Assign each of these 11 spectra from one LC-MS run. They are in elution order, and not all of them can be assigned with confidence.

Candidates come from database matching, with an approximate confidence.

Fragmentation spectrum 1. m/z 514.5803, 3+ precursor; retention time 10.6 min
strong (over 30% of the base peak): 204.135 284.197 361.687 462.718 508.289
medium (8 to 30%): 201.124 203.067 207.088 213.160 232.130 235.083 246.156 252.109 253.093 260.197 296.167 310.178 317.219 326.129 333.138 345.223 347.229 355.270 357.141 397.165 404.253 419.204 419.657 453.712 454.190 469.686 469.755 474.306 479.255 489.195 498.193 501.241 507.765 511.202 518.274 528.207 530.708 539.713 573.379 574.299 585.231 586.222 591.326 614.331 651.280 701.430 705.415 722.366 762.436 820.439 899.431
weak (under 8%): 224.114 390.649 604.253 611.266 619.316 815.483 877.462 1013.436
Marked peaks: -
Interpretation: no reliable match

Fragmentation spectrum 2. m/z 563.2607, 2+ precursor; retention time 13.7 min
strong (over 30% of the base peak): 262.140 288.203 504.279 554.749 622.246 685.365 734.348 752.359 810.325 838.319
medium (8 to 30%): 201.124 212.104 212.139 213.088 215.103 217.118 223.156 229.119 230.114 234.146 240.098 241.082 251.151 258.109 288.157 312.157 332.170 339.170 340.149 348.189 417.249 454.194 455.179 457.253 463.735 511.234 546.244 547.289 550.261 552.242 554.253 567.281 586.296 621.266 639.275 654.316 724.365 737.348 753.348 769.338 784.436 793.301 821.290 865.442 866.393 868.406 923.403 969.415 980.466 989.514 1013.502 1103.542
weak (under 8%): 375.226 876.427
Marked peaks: -
Interpretation: unassigned

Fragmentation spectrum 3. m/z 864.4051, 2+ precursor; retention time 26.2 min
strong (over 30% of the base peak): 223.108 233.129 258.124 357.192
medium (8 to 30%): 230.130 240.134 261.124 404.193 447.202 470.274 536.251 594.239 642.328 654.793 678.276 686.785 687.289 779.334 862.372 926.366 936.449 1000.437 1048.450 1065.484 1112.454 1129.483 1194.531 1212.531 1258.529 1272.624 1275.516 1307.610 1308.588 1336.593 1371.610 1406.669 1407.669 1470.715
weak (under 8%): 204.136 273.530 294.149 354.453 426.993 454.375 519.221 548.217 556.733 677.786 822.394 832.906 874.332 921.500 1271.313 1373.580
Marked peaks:
- y2, 294.149
- y4, 642.328
- y7, 1000.437
- y8, 1129.483
- y9, 1258.529
- y10, 1371.610
- b2, 258.124
- b3, 357.192
- b4, 470.274
- y6-CH4SO, 822.394
- y8-CH4SO, 1065.484
- y8-NH3, 1112.454
- y8-NH3²⁺, 556.733
- y9-CH4SO, 1194.531
- y10-CH4SO, 1307.610
- a2, 230.130
Interpretation: AWVLEENEDK(cam)YM(ox)K
Estimated probability: 70%

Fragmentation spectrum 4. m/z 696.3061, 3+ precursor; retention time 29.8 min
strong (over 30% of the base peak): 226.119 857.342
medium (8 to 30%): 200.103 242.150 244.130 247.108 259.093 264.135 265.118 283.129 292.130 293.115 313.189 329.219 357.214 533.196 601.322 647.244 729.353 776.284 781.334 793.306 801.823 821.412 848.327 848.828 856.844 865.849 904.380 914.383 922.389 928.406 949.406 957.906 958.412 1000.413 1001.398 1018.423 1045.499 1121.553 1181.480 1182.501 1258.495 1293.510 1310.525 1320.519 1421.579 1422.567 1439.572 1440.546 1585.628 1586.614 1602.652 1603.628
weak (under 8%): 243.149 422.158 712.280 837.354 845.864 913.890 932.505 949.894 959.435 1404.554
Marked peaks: -
Interpretation: not identified

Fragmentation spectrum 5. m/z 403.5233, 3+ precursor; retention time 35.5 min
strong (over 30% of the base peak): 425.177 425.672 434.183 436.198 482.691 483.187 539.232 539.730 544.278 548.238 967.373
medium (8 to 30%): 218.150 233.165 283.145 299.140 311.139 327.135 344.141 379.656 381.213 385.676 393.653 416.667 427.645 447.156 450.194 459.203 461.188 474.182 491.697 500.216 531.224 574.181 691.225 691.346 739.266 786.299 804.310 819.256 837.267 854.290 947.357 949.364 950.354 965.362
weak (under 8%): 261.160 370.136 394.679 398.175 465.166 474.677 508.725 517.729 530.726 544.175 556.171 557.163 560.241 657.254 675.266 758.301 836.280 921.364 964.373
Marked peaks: -
Interpretation: no peptide assigned

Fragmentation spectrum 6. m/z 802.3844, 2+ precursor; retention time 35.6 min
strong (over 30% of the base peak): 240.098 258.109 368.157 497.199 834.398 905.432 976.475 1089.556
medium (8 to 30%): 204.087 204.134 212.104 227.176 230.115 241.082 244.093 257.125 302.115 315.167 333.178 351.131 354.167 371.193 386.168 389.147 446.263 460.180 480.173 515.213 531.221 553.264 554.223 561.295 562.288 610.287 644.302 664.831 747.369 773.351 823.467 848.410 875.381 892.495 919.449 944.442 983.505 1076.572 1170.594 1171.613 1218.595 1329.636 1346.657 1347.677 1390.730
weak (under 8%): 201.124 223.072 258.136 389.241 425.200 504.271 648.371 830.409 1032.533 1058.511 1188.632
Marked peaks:
- y1, 204.134
- y2, 333.178
- y3, 446.263
- y4, 561.295
- y5, 747.369
- y6, 834.398
- y7, 905.432
- y8, 976.475
- y9, 1089.556
- y10, 1218.595
- y11, 1346.657
- b2, 258.109
- b3, 386.168
- b4, 515.213
- y2-H2O, 315.167
- y11-NH3, 1329.636
- y11-H2O²⁺, 664.831
- b2-H2O, 240.098
- b2-NH3, 241.082
- b3-H2O, 368.157
- b4-H2O, 497.199
- b5-H2O, 610.287
- a2, 230.115
- internal QQ, 257.125
- internal WD, 302.115
- internal QEI, 371.193
- internal SWD, 389.147
- internal ASWD, 460.180
Interpretation: EQQEIAASWDLEK(cam)
Estimated probability: 70%
Competing matches: EQQEIAASWDLE(cam)K 5%
Positional isomers that this scan does not fully resolve.

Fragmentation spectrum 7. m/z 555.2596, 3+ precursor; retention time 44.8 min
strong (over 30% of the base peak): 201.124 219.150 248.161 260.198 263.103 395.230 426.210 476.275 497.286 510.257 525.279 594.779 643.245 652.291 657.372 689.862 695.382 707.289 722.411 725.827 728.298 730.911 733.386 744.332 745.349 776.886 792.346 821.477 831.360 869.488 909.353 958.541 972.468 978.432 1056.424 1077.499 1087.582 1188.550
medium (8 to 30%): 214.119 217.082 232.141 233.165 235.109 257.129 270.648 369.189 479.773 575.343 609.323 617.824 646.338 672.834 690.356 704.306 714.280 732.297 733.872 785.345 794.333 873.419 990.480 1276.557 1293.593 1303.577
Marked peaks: -
Interpretation: unknown

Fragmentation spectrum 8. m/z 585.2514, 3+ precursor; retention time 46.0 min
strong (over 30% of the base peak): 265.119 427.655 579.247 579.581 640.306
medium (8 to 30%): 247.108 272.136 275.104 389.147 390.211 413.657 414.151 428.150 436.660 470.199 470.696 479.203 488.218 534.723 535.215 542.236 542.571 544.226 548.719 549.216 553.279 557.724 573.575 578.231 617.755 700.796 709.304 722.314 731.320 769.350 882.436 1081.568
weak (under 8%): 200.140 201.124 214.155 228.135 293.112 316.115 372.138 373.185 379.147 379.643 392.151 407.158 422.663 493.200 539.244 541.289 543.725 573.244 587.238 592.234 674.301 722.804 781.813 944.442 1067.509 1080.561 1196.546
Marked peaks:
- y3, 390.211
- y4, 553.279
- y5, 640.306
- y6, 769.350
- y7, 882.436
- y9, 1067.509
- y10²⁺, 617.755
- y11²⁺, 674.301
- y12²⁺, 731.320
- y13³⁺, 542.236
- b2, 293.112
- b3, 407.158
- y2-NH3, 272.136
- y3-NH3, 373.185
- y12-H2O²⁺, 722.314
- y12-NH3²⁺, 722.804
- b2-H2O, 275.104
- b3-H2O, 389.147
- a2, 265.119
- prec-H2O³⁺, 579.247
- prec-NH3³⁺, 579.581
- internal NI-CO, 200.140
- internal NI, 228.135
- y13³⁺ iso1, 542.571
Interpretation: EYNIEANIESYTNR + a calcium ion in place of two protons (+37.947 Da) (site open)
Estimated probability: 90%

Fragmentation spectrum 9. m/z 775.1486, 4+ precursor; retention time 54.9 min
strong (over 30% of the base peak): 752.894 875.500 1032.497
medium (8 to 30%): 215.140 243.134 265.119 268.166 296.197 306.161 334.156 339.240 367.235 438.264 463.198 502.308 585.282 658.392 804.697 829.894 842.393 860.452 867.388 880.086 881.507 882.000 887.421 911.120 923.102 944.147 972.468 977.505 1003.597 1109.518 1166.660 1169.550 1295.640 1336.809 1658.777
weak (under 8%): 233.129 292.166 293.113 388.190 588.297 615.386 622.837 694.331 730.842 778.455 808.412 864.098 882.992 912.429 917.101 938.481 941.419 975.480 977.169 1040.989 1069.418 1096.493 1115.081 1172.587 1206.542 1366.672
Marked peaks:
- y4, 502.308
- y5, 615.386
- y6, 778.455
- y7, 875.500
- y8, 1003.597
- y9, 1166.660
- y15²⁺, 881.507
- y19²⁺, 1115.081
- y20²⁺, 1172.587
- y24³⁺, 911.120
- y25³⁺, 944.147
- y26³⁺, 977.169
- b3, 268.166
- b4, 367.235
- b5, 438.264
- a4, 339.240
- internal PVV, 296.197
- y26³⁺ iso1, 977.505
Interpretation: APVVAANMDTTNEPSLQGLYKPYIVVER and a sodium ion in place of a proton (+21.982 Da), position not fixed by the fragments
Estimated probability: 40%

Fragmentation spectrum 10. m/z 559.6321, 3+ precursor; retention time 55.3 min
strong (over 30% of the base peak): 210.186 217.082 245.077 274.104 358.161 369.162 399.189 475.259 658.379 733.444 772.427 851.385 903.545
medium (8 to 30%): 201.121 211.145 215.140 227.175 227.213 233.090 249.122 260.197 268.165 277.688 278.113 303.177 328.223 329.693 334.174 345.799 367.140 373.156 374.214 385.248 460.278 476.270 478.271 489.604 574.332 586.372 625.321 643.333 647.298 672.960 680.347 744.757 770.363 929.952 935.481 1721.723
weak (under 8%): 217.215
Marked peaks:
- y2, 260.197
- y4, 460.278
- y6, 658.379
- y6²⁺, 329.693
- y7, 772.427
- y8, 935.481
- y13³⁺, 478.271
- b2, 245.077
- b3, 358.161
- b6, 643.333
- b6-H2O, 625.321
- a2, 217.082
- internal LIT, 328.223
- internal AVY, 334.174
- internal ITAV, 385.248
- internal PTAE, 399.189
Interpretation: N(deam)ELITAVYNPTAEIK
Estimated probability: 98%

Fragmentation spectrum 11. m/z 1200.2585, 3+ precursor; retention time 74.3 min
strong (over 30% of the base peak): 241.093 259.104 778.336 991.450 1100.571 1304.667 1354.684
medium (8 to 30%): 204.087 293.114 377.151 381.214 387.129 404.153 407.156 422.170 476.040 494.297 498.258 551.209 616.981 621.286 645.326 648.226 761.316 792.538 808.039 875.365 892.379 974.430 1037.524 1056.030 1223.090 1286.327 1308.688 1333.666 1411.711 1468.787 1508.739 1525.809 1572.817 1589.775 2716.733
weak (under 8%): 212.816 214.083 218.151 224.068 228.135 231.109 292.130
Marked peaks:
- y2, 218.151
- y3, 381.214
- y4, 494.297
- y9, 1100.571
- y17²⁺, 1056.030
- y22²⁺, 1304.667
- b2, 259.104
- b3, 422.170
- b4, 551.209
- b6, 778.336
- b7, 892.379
- b8, 991.450
- y11-NH3, 1354.684
- b2-H2O, 241.093
- b3-H2O, 404.153
- b5-NH3, 648.226
- b6-NH3, 761.316
- b8-NH3, 974.430
- a2, 231.109
- internal NL, 228.135
- internal YQ, 292.130
- internal YE, 293.114
- internal YEN, 407.156
- internal PTALD, 498.258
- internal PTALDF, 645.326
Interpretation: (cam)-NSYENLNVPTALDFYQTSLRDPAFYQLYAK
Estimated probability: 40%

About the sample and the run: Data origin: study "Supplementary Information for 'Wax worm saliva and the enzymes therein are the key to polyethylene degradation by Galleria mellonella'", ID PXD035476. Source species: Galleria mellonella. Experimental condition: material: saliva; time: larva; medium: beeswax. The digesting enzyme was trypsin. Spectra from Q Exactive HF.